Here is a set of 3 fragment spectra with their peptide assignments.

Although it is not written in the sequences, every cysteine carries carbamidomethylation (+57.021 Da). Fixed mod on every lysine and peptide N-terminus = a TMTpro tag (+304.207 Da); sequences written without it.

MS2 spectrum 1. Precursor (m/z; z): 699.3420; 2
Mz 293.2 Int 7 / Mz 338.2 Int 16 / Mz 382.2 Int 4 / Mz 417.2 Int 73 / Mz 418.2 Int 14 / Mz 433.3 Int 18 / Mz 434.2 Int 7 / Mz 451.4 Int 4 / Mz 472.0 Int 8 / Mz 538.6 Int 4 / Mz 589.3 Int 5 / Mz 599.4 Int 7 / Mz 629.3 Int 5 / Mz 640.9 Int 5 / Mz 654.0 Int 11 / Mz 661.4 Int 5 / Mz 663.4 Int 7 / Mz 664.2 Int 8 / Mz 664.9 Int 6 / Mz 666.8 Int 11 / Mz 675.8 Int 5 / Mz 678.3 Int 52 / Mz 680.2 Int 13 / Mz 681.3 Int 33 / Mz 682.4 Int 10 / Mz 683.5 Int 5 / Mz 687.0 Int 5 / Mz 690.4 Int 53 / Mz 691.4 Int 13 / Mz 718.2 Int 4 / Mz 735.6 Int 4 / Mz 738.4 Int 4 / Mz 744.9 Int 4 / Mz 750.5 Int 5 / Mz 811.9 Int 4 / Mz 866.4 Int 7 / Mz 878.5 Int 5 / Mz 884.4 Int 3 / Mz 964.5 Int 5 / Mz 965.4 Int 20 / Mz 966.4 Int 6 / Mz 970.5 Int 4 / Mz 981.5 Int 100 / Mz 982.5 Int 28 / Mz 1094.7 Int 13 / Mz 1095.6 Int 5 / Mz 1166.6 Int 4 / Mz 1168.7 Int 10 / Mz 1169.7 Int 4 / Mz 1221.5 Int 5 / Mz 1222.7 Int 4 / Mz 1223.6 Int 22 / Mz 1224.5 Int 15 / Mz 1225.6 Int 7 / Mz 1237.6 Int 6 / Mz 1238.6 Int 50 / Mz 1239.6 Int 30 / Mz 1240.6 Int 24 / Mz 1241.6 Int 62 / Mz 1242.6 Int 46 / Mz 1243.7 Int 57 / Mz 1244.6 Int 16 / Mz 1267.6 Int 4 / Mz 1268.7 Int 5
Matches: {"QSCWDLER": "secure"}
Molecular formula: C53[13C]7H93N15[15N]2O19S | Precursor mass error: -2.5 ppm | Bond coverage: 7 of 7 | Measured neutral mass: 1396.669 Da
Assigned peaks:
Mz 293.2 Int 7 none / Mz 338.2 Int 16 none / Mz 382.2 Int 4 none / Mz 417.2 Int 73 y3 / Mz 418.2 Int 14 y3 M+1 / Mz 433.3 Int 18 b1 / Mz 434.2 Int 7 b1 M+1 / Mz 451.4 Int 4 none / Mz 472.0 Int 8 none / Mz 538.6 Int 4 none / Mz 589.3 Int 5 none / Mz 599.4 Int 7 none / Mz 629.3 Int 5 none / Mz 640.9 Int 5 none / Mz 654.0 Int 11 none / Mz 661.4 Int 5 none / Mz 663.4 Int 7 b3-NH3 / Mz 664.2 Int 8 none / Mz 664.9 Int 6 none / Mz 666.8 Int 11 none / Mz 675.8 Int 5 none / Mz 678.3 Int 52 none / Mz 680.2 Int 13 b3 / Mz 681.3 Int 33 none / Mz 682.4 Int 10 none / Mz 683.5 Int 5 none / Mz 687.0 Int 5 none / Mz 690.4 Int 53 precursor-H2O(2+) / Mz 691.4 Int 13 none / Mz 718.2 Int 4 none / Mz 735.6 Int 4 none / Mz 738.4 Int 4 none / Mz 744.9 Int 4 none / Mz 750.5 Int 5 none / Mz 811.9 Int 4 none / Mz 866.4 Int 7 b4 / Mz 878.5 Int 5 y6 / Mz 884.4 Int 3 none / Mz 964.5 Int 5 b5-NH3 / Mz 965.4 Int 20 y7 / Mz 966.4 Int 6 y7 M+1 / Mz 970.5 Int 4 none / Mz 981.5 Int 100 b5 / Mz 982.5 Int 28 b5 M+1 / Mz 1094.7 Int 13 b6 / Mz 1095.6 Int 5 b6 M+1 / Mz 1166.6 Int 4 none / Mz 1168.7 Int 10 none / Mz 1169.7 Int 4 none / Mz 1221.5 Int 5 none / Mz 1222.7 Int 4 none / Mz 1223.6 Int 22 b7 / Mz 1224.5 Int 15 b7 M+1 / Mz 1225.6 Int 7 none / Mz 1237.6 Int 6 none / Mz 1238.6 Int 50 none / Mz 1239.6 Int 30 none / Mz 1240.6 Int 24 none / Mz 1241.6 Int 62 none / Mz 1242.6 Int 46 none / Mz 1243.7 Int 57 none / Mz 1244.6 Int 16 none / Mz 1267.6 Int 4 none / Mz 1268.7 Int 5 none

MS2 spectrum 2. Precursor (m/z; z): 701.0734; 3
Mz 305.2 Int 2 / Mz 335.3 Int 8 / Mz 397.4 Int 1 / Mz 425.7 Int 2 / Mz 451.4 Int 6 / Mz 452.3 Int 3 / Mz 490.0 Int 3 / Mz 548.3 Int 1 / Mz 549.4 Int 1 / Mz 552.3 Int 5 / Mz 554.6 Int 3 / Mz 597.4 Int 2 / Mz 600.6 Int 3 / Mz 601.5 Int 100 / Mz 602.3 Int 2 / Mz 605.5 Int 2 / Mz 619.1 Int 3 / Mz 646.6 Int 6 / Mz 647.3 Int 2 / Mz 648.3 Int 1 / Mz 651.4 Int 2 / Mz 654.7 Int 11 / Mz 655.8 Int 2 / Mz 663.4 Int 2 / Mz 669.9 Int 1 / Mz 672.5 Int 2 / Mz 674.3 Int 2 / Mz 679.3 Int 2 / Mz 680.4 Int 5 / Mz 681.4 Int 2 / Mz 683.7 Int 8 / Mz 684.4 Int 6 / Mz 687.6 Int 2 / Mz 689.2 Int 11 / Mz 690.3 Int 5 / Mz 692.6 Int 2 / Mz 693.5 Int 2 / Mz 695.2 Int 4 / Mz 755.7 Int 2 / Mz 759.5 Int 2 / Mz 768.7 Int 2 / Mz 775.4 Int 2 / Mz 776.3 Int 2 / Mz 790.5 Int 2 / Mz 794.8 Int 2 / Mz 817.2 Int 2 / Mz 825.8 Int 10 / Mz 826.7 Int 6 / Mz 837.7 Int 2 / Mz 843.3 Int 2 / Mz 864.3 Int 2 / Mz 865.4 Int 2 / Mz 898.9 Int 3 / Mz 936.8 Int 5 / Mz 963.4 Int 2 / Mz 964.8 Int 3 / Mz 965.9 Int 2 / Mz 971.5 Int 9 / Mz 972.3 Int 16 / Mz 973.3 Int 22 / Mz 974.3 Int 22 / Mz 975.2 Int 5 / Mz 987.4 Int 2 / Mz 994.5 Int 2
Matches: {"NYVLIDDIGEITK": "probable"}
Molecular formula: C83[13C]14H159N17[15N]4O29 | Precursor mass error: +1.0 ppm | Bond coverage: 3 of 12 | Measured neutral mass: 2100.198 Da
Assigned peaks:
Mz 305.2 Int 2 none / Mz 335.3 Int 8 none / Mz 397.4 Int 1 none / Mz 425.7 Int 2 none / Mz 451.4 Int 6 y1 / Mz 452.3 Int 3 none / Mz 490.0 Int 3 none / Mz 548.3 Int 1 none / Mz 549.4 Int 1 none / Mz 552.3 Int 5 y2 / Mz 554.6 Int 3 none / Mz 597.4 Int 2 none / Mz 600.6 Int 3 none / Mz 601.5 Int 100 none / Mz 602.3 Int 2 none / Mz 605.5 Int 2 none / Mz 619.1 Int 3 none / Mz 646.6 Int 6 none / Mz 647.3 Int 2 none / Mz 648.3 Int 1 none / Mz 651.4 Int 2 none / Mz 654.7 Int 11 y9(2+) or b9(2+) / Mz 655.8 Int 2 none / Mz 663.4 Int 2 none / Mz 669.9 Int 1 none / Mz 672.5 Int 2 none / Mz 674.3 Int 2 none / Mz 679.3 Int 2 none / Mz 680.4 Int 5 none / Mz 681.4 Int 2 none / Mz 683.7 Int 8 none / Mz 684.4 Int 6 none / Mz 687.6 Int 2 none / Mz 689.2 Int 11 none / Mz 690.3 Int 5 none / Mz 692.6 Int 2 none / Mz 693.5 Int 2 none / Mz 695.2 Int 4 none / Mz 755.7 Int 2 none / Mz 759.5 Int 2 none / Mz 768.7 Int 2 none / Mz 775.4 Int 2 none / Mz 776.3 Int 2 none / Mz 790.5 Int 2 none / Mz 794.8 Int 2 none / Mz 817.2 Int 2 none / Mz 825.8 Int 10 b12(2+) / Mz 826.7 Int 6 none / Mz 837.7 Int 2 none / Mz 843.3 Int 2 none / Mz 864.3 Int 2 none / Mz 865.4 Int 2 none / Mz 898.9 Int 3 none / Mz 936.8 Int 5 none / Mz 963.4 Int 2 none / Mz 964.8 Int 3 y6 / Mz 965.9 Int 2 y6 M+1 / Mz 971.5 Int 9 none / Mz 972.3 Int 16 none / Mz 973.3 Int 22 none / Mz 974.3 Int 22 none / Mz 975.2 Int 5 none / Mz 987.4 Int 2 none / Mz 994.5 Int 2 none

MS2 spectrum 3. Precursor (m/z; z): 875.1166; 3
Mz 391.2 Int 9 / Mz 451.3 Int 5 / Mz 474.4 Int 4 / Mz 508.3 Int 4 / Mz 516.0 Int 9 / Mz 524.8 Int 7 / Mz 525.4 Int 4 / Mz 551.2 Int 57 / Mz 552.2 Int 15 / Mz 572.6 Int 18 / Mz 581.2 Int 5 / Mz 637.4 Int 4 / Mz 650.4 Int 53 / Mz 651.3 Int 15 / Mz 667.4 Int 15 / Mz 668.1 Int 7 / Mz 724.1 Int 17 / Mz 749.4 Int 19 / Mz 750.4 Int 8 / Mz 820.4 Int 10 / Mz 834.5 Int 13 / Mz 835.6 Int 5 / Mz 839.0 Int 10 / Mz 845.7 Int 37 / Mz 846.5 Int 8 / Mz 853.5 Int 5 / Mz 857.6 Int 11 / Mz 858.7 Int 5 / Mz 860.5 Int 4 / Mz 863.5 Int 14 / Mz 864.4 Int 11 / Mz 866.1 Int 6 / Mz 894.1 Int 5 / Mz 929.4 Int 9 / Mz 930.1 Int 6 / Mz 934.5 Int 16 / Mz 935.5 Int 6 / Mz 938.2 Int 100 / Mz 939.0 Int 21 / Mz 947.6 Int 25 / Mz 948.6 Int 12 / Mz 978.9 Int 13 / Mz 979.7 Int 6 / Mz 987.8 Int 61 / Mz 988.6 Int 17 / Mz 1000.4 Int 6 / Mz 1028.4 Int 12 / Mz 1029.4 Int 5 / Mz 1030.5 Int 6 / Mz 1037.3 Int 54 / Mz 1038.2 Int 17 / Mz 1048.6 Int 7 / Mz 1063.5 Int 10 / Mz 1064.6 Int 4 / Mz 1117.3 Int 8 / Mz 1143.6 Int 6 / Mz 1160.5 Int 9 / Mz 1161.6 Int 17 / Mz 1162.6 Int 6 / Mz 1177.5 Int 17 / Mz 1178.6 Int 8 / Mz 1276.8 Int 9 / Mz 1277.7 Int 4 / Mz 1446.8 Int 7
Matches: {"VESDVITLDGLNENAVVCSER": "secure"}
Molecular formula: C103[13C]7H184N28[15N]2O41S | Precursor mass error: +5.6 ppm | Bond coverage: 14 of 20 | Measured neutral mass: 2622.328 Da
Assigned peaks:
Mz 391.2 Int 9 y3 / Mz 451.3 Int 5 none / Mz 474.4 Int 4 none / Mz 508.3 Int 4 none / Mz 516.0 Int 9 none / Mz 524.8 Int 7 none / Mz 525.4 Int 4 none / Mz 551.2 Int 57 y4 / Mz 552.2 Int 15 y4 M+1 / Mz 572.6 Int 18 none / Mz 581.2 Int 5 none / Mz 637.4 Int 4 none / Mz 650.4 Int 53 y5 / Mz 651.3 Int 15 y5 M+1 / Mz 667.4 Int 15 b10(2+) / Mz 668.1 Int 7 none / Mz 724.1 Int 17 b11(2+) / Mz 749.4 Int 19 y6 / Mz 750.4 Int 8 y6 M+1 / Mz 820.4 Int 10 y7 / Mz 834.5 Int 13 b5 / Mz 835.6 Int 5 b5 M+1 / Mz 839.0 Int 10 y15(2+) / Mz 845.7 Int 37 b13(2+) / Mz 846.5 Int 8 none / Mz 853.5 Int 5 none / Mz 857.6 Int 11 none / Mz 858.7 Int 5 none / Mz 860.5 Int 4 none / Mz 863.5 Int 14 none / Mz 864.4 Int 11 none / Mz 866.1 Int 6 none / Mz 894.1 Int 5 none / Mz 929.4 Int 9 none / Mz 930.1 Int 6 none / Mz 934.5 Int 16 y8 / Mz 935.5 Int 6 y8 M+1 / Mz 938.2 Int 100 b15(2+) / Mz 939.0 Int 21 none / Mz 947.6 Int 25 b6 / Mz 948.6 Int 12 b6 M+1 / Mz 978.9 Int 13 none / Mz 979.7 Int 6 none / Mz 987.8 Int 61 b16(2+) / Mz 988.6 Int 17 none / Mz 1000.4 Int 6 none / Mz 1028.4 Int 12 none / Mz 1029.4 Int 5 none / Mz 1030.5 Int 6 none / Mz 1037.3 Int 54 b17(2+) / Mz 1038.2 Int 17 none / Mz 1048.6 Int 7 b7 / Mz 1063.5 Int 10 y9 / Mz 1064.6 Int 4 y9 M+1 / Mz 1117.3 Int 8 b18(2+) / Mz 1143.6 Int 6 none / Mz 1160.5 Int 9 y10-NH3 or b19(2+) / Mz 1161.6 Int 17 b8 / Mz 1162.6 Int 6 b8 M+1 / Mz 1177.5 Int 17 y10 / Mz 1178.6 Int 8 y10 M+1 / Mz 1276.8 Int 9 b9 / Mz 1277.7 Int 4 b9 M+1 / Mz 1446.8 Int 7 b11

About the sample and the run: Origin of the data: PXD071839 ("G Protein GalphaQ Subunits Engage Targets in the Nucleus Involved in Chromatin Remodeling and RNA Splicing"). Species sampled: Homo sapiens. Experimental condition: strain: HEK293A; material: cells; extract: streptavidin pulldown of biotinylated proteins; multiplexed conditions: Galphaq(Q209L)-TurboID, Galphaq(wild type)-TurboID, TurboID-CaaX control. Enzymatic digestion was performed using trypsin. Fragmentation was carried out by CID, with Orbitrap Fusion as the instrument. The fragment scans are low resolution (about ±0.5 m/z).